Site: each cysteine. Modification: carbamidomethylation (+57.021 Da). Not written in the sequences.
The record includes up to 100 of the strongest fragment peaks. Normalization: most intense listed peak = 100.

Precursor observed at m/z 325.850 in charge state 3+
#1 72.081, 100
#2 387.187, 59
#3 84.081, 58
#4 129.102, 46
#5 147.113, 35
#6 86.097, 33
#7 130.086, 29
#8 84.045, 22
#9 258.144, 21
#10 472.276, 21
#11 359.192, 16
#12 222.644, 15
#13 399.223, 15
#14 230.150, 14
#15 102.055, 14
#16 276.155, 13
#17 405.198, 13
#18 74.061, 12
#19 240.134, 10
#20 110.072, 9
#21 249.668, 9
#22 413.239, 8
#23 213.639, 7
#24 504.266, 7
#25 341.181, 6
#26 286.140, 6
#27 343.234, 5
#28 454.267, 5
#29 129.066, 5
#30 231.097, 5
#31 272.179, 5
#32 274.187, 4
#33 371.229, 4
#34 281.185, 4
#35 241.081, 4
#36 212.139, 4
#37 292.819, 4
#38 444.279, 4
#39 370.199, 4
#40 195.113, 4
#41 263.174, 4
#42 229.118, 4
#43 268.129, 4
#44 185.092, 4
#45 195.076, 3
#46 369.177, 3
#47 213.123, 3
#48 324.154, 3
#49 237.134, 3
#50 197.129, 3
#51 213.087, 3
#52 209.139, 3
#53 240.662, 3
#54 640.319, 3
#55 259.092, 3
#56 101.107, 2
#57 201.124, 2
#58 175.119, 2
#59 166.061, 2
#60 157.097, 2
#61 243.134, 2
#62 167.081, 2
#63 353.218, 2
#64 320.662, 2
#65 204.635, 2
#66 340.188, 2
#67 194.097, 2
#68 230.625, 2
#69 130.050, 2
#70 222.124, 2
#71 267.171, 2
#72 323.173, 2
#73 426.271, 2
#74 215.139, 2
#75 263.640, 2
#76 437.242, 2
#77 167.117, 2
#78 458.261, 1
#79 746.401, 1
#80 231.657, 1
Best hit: TKELVEEK
Assignment confidence: almost certain, 99%
Modifications: none | Explained intensity: 76% | Cleavages seen: 6 of 7 | Protein: Guanylate cyclase (MEDL_20073, A0A8S3RGD5) | Residues: 1395-1402 | Taxon: Mytilus edulis | Order not fixed by the main ion series: T1-K2
Annotated peaks:
imm. V	72.081
y1(2+)	74.061
imm. E-H2O	84.045
imm. K-NH3	84.081
imm. L/I	86.097
imm. K	101.107
imm. E	102.055
y1-H2O	129.102
y1-NH3	130.086
y1	147.113
y3-H2O(2+)	194.097
int(VE-CO)	201.124
b2-H2O	212.139
b2-NH3	213.123
int(EL-CO)	215.139
int(VE)	229.118
b2	230.150
int(EE-CO)	231.097
int(EE-H2O)	241.081
int(EL)	243.134
y2-H2O	258.144
int(EE)	259.092
y2	276.155
b3-H2O	341.181
int(KEL-H2O)	353.218
b3	359.192
int(KEL)	371.229
y3-H2O	387.187
y3	405.198
a4	444.279
b4-H2O	454.267
b4	472.276
y4	504.266

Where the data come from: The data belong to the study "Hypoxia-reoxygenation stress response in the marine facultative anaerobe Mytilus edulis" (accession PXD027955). Species sampled: Mytilus edulis. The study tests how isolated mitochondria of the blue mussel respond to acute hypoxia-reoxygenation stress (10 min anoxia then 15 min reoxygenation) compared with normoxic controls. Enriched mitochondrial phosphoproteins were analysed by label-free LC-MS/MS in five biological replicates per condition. Recorded for this sample: material: digestive gland mitochondria; extract: phosphoprotein enrichment; treatment: hypoxia-reoxygenation (10 min anoxia, 15 min reoxygenation). For digestion, trypsin was used. Analysis was carried out on Q Exactive.